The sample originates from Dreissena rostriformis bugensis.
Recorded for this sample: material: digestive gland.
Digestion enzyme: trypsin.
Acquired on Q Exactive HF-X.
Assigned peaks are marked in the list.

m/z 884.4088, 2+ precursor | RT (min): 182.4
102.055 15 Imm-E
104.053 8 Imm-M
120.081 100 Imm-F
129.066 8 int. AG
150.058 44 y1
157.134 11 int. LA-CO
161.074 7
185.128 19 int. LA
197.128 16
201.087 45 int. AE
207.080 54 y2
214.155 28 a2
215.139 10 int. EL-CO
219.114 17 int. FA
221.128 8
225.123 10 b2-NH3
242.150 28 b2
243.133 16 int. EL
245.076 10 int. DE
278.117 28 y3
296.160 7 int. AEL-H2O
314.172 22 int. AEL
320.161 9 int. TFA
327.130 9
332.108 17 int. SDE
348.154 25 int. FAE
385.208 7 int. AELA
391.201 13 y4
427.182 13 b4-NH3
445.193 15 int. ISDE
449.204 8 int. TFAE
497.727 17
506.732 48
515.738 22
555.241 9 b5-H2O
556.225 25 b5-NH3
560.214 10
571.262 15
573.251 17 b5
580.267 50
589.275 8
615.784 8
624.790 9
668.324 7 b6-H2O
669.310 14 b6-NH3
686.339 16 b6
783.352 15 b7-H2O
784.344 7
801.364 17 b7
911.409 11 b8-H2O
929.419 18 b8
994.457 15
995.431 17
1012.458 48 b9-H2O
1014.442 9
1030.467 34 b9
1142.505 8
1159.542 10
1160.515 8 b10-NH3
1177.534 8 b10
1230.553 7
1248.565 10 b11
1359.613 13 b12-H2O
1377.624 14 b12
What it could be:
1. QISDELDQTFAELAGM (confident, 99%)
Mods: none
Calculated mass: 1766.8033 Da
Explained intensity: 74%
Bond coverage: 12 of 15
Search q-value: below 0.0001
Protein: Tropomyosin (DPMN_114642, A0A9D4QRY0)
Position in protein: 269-284
Observed mass: 1766.803 Da